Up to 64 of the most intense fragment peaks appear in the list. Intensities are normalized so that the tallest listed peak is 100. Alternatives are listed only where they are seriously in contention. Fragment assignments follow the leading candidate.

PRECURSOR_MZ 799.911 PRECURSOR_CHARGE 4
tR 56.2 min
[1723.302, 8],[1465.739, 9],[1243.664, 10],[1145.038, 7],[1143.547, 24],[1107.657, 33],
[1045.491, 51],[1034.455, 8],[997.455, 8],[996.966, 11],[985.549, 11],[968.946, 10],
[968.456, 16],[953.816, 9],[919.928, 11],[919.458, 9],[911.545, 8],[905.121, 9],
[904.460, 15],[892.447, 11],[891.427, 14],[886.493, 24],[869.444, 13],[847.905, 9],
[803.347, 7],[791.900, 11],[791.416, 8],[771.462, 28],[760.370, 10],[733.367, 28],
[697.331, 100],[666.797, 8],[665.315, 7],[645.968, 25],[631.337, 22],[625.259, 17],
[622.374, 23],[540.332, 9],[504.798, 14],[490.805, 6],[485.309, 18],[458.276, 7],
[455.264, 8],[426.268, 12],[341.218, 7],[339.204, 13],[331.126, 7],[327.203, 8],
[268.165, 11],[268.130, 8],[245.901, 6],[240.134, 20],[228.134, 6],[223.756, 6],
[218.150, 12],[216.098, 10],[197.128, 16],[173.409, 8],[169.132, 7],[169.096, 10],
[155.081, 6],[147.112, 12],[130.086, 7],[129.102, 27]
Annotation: 147.112 -> y1 +K | 218.150 -> y2 +A | 485.309 -> y5 +PGL | 1465.739 -> y14 | 733.367 -> y14²⁺ | 847.905 -> y17²⁺ +GGN[Deamidated] | 891.427 -> y18²⁺ +S | 919.928 -> y19²⁺ +G | 968.456 -> y20²⁺ +P | 645.968 -> y20³⁺ | 996.966 -> y21²⁺ +G | 1045.491 -> y22²⁺ +P | 697.331 -> y22³⁺ | 1143.547 -> y24²⁺ +PV | 904.460 -> y28³⁺ | 197.128 -> b2 +VP | 268.165 -> b3 +A | 339.204 -> b4 +A | 911.545 -> b9 | 504.798 -> b10²⁺ +P | 1107.657 -> b11 +V | 129.102 -> y1-H2O | 130.086 -> y1-NH3 | 169.132 -> a2 | 155.081 -> int PG | 169.096 -> int PA | 240.134 -> int PAA | 327.203 -> int PTK | 426.268 -> int PTKV
Call: VPAAFPTKVPVPGPGSGGN[Deamidated]GPEREGPEEPGLAK
P(correct): 95%
Also possible: none found
Mods: deamidation on N19 | Calculated monoisotopic mass: 3195.6200 Da | Cleavages seen: 16 of 32 | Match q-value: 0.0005 | Source protein: Protein FAM83H (FAM83H, Q6ZRV2) | Location: 632-664 | Protein's organism: Homo sapiens | Precursor neutral mass: 3195.615 Da | Order not shown by the fragments: V1-P2, P6-V9, G17-N19, G20-E28, P29-L31

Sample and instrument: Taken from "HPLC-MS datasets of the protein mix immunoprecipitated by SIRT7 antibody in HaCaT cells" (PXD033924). This one is from Homo sapiens. Sample details: strain: HaCaT; material: keratinocyte cell lysate; medium: DMEM with 10% fetal bovine serum. Digested with trypsin. Precursors were fragmented using HCD; instrument: Orbitrap Fusion.